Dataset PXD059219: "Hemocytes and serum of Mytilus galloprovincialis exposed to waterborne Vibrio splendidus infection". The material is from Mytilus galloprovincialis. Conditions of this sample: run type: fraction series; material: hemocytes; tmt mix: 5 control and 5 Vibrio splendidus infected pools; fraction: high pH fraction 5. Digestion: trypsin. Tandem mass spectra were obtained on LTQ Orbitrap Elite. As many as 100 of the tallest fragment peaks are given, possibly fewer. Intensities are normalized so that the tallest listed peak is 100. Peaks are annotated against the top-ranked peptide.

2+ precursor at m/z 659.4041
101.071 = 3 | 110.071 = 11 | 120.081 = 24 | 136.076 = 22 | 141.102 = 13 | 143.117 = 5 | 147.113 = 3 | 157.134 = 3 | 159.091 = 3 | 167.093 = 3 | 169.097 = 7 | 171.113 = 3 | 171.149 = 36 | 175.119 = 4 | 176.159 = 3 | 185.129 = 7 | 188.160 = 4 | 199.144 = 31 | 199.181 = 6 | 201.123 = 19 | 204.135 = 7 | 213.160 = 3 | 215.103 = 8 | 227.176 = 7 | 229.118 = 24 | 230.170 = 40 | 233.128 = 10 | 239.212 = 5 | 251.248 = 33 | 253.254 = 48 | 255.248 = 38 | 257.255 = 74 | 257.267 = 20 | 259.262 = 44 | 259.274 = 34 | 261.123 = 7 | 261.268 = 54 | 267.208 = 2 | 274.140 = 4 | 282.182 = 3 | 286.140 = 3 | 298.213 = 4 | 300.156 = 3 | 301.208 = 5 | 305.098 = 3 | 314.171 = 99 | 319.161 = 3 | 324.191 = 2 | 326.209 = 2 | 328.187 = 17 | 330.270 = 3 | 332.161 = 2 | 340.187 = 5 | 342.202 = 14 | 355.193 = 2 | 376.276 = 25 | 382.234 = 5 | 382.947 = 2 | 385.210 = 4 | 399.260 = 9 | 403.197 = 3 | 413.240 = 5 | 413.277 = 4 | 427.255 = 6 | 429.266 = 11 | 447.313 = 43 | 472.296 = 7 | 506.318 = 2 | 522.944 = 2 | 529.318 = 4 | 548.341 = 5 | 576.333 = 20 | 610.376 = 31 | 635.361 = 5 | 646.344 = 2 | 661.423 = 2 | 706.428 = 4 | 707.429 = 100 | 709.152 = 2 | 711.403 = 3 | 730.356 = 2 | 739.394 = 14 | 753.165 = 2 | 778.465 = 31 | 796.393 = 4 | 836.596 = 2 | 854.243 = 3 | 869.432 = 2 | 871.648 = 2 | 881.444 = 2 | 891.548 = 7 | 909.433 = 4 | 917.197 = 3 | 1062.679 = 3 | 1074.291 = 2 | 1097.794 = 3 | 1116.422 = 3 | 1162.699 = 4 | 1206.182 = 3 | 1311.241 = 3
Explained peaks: y4 707.429, b3 314.171, y2 447.313, tag ion 230.170, a2 171.149, b2 199.144, y3 610.376, y5 778.465, y1 376.276, immonium Y 136.076, int. VDL 328.187, int. DLL 342.202, a4 399.260, y6 891.548, b4 427.255, int. DLLA 413.240, int. LLA 298.213, int. LAP 282.182, int. APYA 403.197, int. APY 332.161
Peptide matches:
1) VVDLLAPYAK(tmt): firm
Modified residues: a TMT 6/10/11-plex tag on K10; Molecular formula: C60[13C]4H105N12[15N]O16; Bond coverage: 8 of 9; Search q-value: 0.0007; From protein: ATP synthase subunit beta (MGAL_10B034457, A0A8B6H7T7); Position in protein: 215-224; Order not fixed by the main ion series: none